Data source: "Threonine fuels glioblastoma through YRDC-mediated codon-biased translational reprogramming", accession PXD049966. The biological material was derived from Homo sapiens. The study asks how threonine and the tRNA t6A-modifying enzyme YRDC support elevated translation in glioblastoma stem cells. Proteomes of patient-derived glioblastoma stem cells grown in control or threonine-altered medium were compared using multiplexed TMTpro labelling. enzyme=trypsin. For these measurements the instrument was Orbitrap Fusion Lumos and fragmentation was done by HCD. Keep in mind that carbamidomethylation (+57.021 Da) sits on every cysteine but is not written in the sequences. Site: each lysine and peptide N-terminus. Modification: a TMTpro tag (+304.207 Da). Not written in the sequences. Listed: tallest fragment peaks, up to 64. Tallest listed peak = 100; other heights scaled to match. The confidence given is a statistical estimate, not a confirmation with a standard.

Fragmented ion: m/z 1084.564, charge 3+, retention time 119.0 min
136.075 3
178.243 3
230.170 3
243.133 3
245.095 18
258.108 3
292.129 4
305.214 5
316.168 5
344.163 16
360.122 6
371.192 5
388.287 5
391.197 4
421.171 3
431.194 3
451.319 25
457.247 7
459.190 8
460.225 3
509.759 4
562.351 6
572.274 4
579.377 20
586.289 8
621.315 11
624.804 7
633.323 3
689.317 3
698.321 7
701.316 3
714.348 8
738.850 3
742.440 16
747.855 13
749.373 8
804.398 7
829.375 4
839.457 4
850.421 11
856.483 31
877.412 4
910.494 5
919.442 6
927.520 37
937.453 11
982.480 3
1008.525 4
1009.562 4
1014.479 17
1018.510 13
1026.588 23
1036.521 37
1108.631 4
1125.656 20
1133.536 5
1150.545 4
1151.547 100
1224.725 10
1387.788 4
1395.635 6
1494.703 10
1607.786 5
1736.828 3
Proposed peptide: SGGDQTSVDPM[Oxidation]VLEQYVVVANYQK (confident, 99%)
Share of listed intensity explained: 83% | Bonds covered: 19 of 23 | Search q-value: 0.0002 | Source protein: SH3 and PX domain-containing protein 2B (SH3PXD2B, A1X283) | Location: 142-165 | Organism: Homo sapiens | Residues whose order the peaks leave open: S1-D4, P10-M11
Fragment assignments:
- 136.075: imm(Y)
- 243.133: LE internal
- 245.095: PM[Oxidation] internal
- 258.108: EQ internal
- 292.129: QY internal
- 305.214: cleaved tag
- 344.163: PM[Oxidation]V internal
- 360.122: DPM[Oxidation] internal
- 371.192: LEQ internal
- 391.197: QYV internal
- 421.171: EQY internal
- 451.319: y1
- 457.247: PM[Oxidation]VL internal
- 459.190: VDPM[Oxidation] internal
- 562.351: y2-17
- 579.377: y2
- 586.289: PM[Oxidation]VLE internal
- 621.315: b4
- 714.348: PM[Oxidation]VLEQ internal
- 742.440: y3
- 749.373: b5
- 839.457: y4-17
- 850.421: b6
- 856.483: y4
- 910.494: y5-17
- 919.442: b7-18
- 927.520: y5
- 937.453: b7
- 1008.525: a8
- 1009.562: y6-17
- 1018.510: b8-18
- 1026.588: y6
- 1036.521: b8
- 1108.631: y7-17
- 1125.656: y7
- 1133.536: b9-18
- 1151.547: b9
- 1224.725: y8
- 1387.788: y9
- 1395.635: b11
- 1494.703: b12
- 1607.786: b13
- 1736.828: b14